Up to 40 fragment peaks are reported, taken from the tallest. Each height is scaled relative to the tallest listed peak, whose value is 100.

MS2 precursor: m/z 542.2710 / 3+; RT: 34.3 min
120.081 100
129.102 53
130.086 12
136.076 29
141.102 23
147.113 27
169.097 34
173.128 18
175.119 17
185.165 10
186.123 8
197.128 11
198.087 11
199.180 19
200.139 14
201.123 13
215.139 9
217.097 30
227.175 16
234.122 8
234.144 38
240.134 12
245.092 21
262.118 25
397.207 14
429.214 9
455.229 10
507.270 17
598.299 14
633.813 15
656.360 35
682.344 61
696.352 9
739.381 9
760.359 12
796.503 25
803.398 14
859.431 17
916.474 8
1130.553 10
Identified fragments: 147.113 [y1] | 234.144 [y2] | 696.352 [y6] | 598.299 [y11++] | 633.813 [y12++] | 682.344 [y13++] | 455.229 [y13+++] | 262.118 [b2] | 129.102 [y1-H2O] | 130.086 [y1-NH3] | 245.092 [b2-NH3] | 234.122 [a2] | 141.102 [internal PA-CO] | 169.097 [internal PA] | 173.128 [internal SL-CO] | 201.123 [internal SL] | 240.134 [internal PAA] | 120.081 [immonium F]
Interpretation: FNPAAEGNKFSLDSK - very high
Modified residues: none; Chemical formula: C72H109N19O24; Precursor mass error: +1.2 ppm; Share of listed intensity explained: 59%; Backbone bonds with an ion: 6 of 14; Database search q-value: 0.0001; Residues the ladder does not order: F1-N2, A5-K9, F10-D13

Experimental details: Peptides were produced with trypsin as the protease.